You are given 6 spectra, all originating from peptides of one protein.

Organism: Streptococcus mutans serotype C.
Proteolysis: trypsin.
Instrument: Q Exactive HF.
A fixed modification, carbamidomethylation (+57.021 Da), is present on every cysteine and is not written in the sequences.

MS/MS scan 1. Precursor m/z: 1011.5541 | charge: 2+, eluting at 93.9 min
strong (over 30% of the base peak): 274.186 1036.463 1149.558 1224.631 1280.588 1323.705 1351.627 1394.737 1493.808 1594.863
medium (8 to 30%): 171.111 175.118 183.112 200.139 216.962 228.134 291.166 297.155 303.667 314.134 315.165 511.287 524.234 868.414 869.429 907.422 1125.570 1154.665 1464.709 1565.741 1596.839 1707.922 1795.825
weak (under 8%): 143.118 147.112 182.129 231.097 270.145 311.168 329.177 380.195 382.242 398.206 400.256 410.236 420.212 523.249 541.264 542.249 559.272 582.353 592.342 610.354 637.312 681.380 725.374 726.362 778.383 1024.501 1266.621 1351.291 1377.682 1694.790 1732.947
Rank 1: GLGSLTVAVVTRPFGFEGSK
Certainty: 99%
Other possibilities: none in contention
Matched peaks: 1394.737 = y13, 1323.705 = y12, 1224.631 = y11, 1594.863 = y15, 1493.808 = y14, 1125.570 = y10, 200.139 = a3, 868.414 = y8, 228.134 = b3, 511.287 = b6-H2O, 171.111 = b2, 315.165 = b4, 297.155 = b4-H2O, 1707.922 = y16, 291.166 = y3, 147.112 = y1, 610.354 = b7-H2O, 1024.501 = y9, 143.118 = a2, 681.380 = b8-H2O, 420.212 = y4, 410.236 = b5-H2O
Another precursor seems to contribute: QVTETIAMIEEQNFDVR (2+), giving 175.118 = y1, 274.186 = y2, 559.272 = b5, 778.383 = y6, 907.422 = y7, 1036.463 = y8, 1280.588 = y10, 1351.627 = y11, 1464.709 = y12, 1694.790 = y14

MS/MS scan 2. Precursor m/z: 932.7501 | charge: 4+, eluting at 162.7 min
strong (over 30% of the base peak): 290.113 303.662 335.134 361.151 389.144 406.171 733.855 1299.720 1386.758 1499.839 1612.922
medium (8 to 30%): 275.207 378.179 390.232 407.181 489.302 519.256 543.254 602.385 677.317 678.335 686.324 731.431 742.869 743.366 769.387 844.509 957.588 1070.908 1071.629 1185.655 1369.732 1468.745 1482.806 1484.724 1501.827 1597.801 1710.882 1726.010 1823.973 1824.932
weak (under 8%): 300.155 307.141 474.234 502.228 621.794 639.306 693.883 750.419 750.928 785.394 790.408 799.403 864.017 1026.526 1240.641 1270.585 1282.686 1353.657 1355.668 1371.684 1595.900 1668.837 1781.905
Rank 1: GNYAIEGINELRDEVDTLLIISNNNLLEIVDKK
Certainty: 99%
Other possibilities: none in contention
Matched peaks: 1386.758 = y12, 335.134 = b3, 1499.839 = y13, 406.171 = b4, 389.144 = b4-NH3, 1299.720 = y11, 1612.922 = y14, 602.385 = y5, 489.302 = y4, 1369.732 = y12-NH3, 390.232 = y3, 275.207 = y2, 731.431 = y6, 844.509 = y7, 1482.806 = y13-NH3, 1071.629 = y9, 1726.010 = y15, 957.588 = y8, 519.256 = b5, 378.179 = a4, 693.883 = y12++, 1595.900 = y14-NH3, 307.141 = a3, 300.155 = internal IEG, 1282.686 = y11-NH3, 502.228 = b5-NH3, 750.419 = y13++

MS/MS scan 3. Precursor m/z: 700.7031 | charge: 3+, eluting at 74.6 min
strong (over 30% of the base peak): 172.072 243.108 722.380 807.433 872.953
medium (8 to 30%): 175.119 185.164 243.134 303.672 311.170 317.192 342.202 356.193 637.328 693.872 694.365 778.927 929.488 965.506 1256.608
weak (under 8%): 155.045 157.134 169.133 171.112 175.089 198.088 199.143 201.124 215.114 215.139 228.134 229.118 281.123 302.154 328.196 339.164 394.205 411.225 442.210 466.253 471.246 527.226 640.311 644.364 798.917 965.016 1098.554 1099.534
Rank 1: GNALMGIGIGTGEERVVEAAR
Certainty: 99%
Other possibilities: none in contention
Matched peaks: 807.433 = y16++, 872.953 = y17++, 722.380 = y14++, 243.108 = b3, 172.072 = b2, 637.328 = y12++, 929.488 = y18++, 175.119 = y1, 778.927 = y15++, 317.192 = y3, 693.872 = y13++, 356.193 = b4, 302.154 = internal LMG, 328.196 = a4, 228.134 = internal GIG, 527.226 = b6-NH3, 229.118 = internal VE, 215.114 = a3, 171.112 = internal GI, 339.164 = b4-NH3, 965.016 = y19++, 155.045 = b2-NH3, 1098.554 = y10-NH3, 201.124 = internal VE-CO, 640.311 = b7-NH3, 199.143 = internal VV, 798.917 = y16-NH3++

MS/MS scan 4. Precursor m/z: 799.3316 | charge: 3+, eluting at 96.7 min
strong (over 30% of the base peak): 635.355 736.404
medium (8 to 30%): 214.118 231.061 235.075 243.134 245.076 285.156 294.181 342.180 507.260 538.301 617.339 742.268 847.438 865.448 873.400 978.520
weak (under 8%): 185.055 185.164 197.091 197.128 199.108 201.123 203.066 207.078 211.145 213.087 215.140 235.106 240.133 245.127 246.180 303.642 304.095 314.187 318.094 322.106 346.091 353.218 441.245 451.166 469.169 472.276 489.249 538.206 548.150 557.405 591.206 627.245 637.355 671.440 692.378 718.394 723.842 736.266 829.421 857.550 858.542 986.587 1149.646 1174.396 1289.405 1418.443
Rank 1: M(ox)SSFSADSDDDDELETPPFFK
Certainty: 99%
Other possibilities: none in contention
Matched peaks: 635.355 = y5, 736.404 = y6, 865.448 = y7, 538.301 = y4, 235.075 = b2, 847.438 = y7-H2O, 978.520 = y8, 294.181 = y2, 742.268 = b7, 342.180 = internal PPF, 231.061 = internal DD, 243.134 = internal EL, 245.076 = internal DE, 322.106 = b3, 489.249 = internal PPFF, 1418.443 = b13, 235.106 = internal SF, 304.095 = b3-H2O, 451.166 = b4-H2O, 199.108 = internal TP, 207.078 = a2, 203.066 = internal DS, 1174.396 = b11, 318.094 = internal DSD, 215.140 = internal EL-CO, 718.394 = y6-H2O, 185.055 = internal DS-H2O, 245.127 = internal PF, 1289.405 = b12, 627.245 = b6, 469.169 = b4, 441.245 = y3

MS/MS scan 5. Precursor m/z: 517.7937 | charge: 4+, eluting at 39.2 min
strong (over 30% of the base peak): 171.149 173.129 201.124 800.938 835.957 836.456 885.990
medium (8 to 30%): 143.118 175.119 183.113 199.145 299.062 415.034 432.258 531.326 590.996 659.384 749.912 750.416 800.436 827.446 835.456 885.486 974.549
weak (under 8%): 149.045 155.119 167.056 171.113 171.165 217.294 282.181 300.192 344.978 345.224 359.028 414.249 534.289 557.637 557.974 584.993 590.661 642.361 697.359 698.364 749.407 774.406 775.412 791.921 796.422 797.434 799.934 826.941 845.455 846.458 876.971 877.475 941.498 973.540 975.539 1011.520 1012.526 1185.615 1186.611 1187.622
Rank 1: VTVVATGVRPDKADQVSGIR
Certainty: 99%
Other possibilities: none in contention
Matched peaks: 173.129 = a2, 201.124 = b2, 659.384 = y6, 432.258 = y4, 183.113 = b2-H2O, 827.446 = y8-H2O, 835.456 = y16++, 531.326 = y5, 175.119 = y1, 282.181 = b3-H2O, 973.540 = y9, 642.361 = y6-NH3, 799.934 = y15++, 300.192 = b3, 774.406 = y7, 749.407 = y14++, 845.455 = y8, 414.249 = y4-H2O, 1185.615 = y11, 826.941 = y16-NH3++, 345.224 = y3

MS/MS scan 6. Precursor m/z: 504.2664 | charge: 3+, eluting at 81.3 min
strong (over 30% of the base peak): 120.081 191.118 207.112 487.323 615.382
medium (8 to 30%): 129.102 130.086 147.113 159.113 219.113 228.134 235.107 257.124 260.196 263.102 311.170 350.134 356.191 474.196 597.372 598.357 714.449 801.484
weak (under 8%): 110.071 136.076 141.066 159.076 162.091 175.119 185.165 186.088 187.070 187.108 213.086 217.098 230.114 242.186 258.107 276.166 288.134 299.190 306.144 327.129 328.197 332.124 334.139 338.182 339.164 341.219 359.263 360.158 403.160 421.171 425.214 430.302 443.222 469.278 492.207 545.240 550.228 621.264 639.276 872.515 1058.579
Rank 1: AFSFDAASVQGAVIK
Certainty: 99%
Other possibilities: none in contention
Matched peaks: 120.081 = Imm-F, 191.118 = a2, 207.112 = internal FS-CO, 615.382 = y6, 487.323 = y5, 260.196 = y2, 598.357 = y6-NH3, 147.113 = y1, 350.134 = internal SFD, 228.134 = internal VQ, 159.113 = internal SV-CO, 219.113 = b2, 801.484 = y8, 129.102 = y1-H2O, 235.107 = internal FS, 356.191 = internal VQGA, 257.124 = internal QGA, 714.449 = y7, 130.086 = y1-NH3, 263.102 = internal FD, 359.263 = y3, 421.171 = internal SFDA, 187.070 = internal DA, 288.134 = b3-H2O, 872.515 = y9, 1058.579 = y11, 258.107 = internal DAA, 621.264 = b6-H2O, 430.302 = y4, 334.139 = internal FDA, 306.144 = b3, 550.228 = b5-H2O, 159.076 = internal AS, 186.088 = internal QG, 187.108 = internal SV, 639.276 = b6, 242.186 = y2-H2O, 341.219 = internal GAVI, 230.114 = internal AAS, 217.098 = internal FS-H2O, 332.124 = internal SFD-H2O, 141.066 = internal AS-H2O

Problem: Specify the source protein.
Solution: Cell division protein FtsZ (ftsZ, A0AAX1K0U4).

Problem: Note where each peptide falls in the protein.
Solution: AFSFDAASVQGAVIK (2-16), GLGSLTVAVVTRPFGFEGSK (124-143), GNYAIEGINELRDEVDTLLIISNNNLLEIVDKK (145-177), GNALMGIGIGTGEERVVEAAR (223-243), VTVVATGVRPDKADQVSGIR (309-328), MSSFSADSDDDDELETPPFFK (412-432).

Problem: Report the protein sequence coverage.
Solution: 130 of the 434 residues, or 30%.